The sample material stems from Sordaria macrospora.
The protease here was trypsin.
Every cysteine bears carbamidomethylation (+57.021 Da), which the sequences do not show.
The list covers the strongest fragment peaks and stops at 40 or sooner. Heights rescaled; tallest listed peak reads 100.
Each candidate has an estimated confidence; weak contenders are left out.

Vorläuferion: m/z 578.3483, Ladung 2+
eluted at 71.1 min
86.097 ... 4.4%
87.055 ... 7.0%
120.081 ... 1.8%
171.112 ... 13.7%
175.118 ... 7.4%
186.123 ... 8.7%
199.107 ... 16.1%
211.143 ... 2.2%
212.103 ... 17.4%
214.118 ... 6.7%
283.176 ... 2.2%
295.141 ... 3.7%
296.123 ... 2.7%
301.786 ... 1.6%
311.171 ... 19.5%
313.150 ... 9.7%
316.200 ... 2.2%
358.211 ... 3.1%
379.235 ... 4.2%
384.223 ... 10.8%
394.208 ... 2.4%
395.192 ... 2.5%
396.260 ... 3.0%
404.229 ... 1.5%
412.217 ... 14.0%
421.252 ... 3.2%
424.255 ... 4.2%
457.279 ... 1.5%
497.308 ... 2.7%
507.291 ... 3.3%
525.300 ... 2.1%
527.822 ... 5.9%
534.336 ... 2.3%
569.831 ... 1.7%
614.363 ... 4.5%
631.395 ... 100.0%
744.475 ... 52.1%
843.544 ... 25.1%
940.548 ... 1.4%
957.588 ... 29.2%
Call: TPNVLPLFVR
Match probability: 99%
Chemical formula: C55H90N14O13; Theoretical neutral mass: 1154.6812 Da; Precursor error: +0.8 ppm; Intensity explained: 97%; Backbone bonds with an ion: 8 of 9; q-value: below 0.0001; Protein: Glutaminase A (SMACR_02525, A0A8S8ZQD4); Termini: one end was not made by the enzyme; Stretches of unproven order: F8-V9
Peak identities: 86.097: imm L/I, 87.055: imm N, 120.081: imm F, 171.112: a2, 175.118: y1, 186.123: internal NV-CO, 199.107: b2, 211.143: internal LP, 212.103: internal PN, 214.118: internal NV, 295.141: b3-H2O, 296.123: b3-NH3, 311.171: internal PNV, 313.150: b3, 316.200: y5++, 358.211: internal PLF, 384.223: a4, 394.208: b4-H2O, 395.192: b4-NH3, 404.229: y3-NH3, 412.217: b4, 421.252: y3, 424.255: internal PNVL, 457.279: internal PLFV, 497.308: a5, 507.291: b5-H2O, 525.300: b5, 527.822: y9++, 534.336: y4, 569.831: p-NH3++, 614.363: y5-NH3, 631.395: y5, 744.475: y6, 843.544: y7, 940.548: y8-NH3, 957.588: y8